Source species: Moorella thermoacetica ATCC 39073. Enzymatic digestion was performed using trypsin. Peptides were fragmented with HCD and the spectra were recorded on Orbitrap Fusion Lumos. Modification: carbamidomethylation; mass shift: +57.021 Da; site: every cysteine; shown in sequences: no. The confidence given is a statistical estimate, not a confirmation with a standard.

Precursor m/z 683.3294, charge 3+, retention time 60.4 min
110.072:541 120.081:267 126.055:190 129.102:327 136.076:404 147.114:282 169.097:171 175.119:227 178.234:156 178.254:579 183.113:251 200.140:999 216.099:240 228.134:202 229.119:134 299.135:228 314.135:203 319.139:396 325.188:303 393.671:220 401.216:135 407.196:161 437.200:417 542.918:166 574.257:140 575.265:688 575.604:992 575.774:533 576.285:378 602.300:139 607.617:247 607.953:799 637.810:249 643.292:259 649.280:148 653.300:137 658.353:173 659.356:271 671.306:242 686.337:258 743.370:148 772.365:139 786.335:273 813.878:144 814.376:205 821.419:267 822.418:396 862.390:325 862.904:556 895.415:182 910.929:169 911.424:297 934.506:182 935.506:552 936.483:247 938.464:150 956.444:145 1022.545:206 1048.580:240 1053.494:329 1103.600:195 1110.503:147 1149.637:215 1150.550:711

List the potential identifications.
NLPPPDTYPPAVHQAMHY 99%

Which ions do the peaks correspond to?
110.072 [imm H], 136.076 [imm Y], 200.140 [a2], 228.134 [b2], 314.135 [internal PDT], 319.139 [y2], 325.188 [b3], 393.671 [y6(2+)], 407.196 [internal PPPD], 575.265 [y15(3+)], 575.604 [y15(3+) iso1], 575.774 [y10(2+)], 607.617 [y16(3+)], 649.280 [y5], 671.306 [internal PPPDTY], 786.335 [y6], 813.878 [y14(2+)], 814.376 [y14(2+) iso1], 862.390 [y15(2+)], 910.929 [y16(2+)], 911.424 [y16(2+) iso1], 956.444 [y8], 1053.494 [y9], 1150.550 [y10]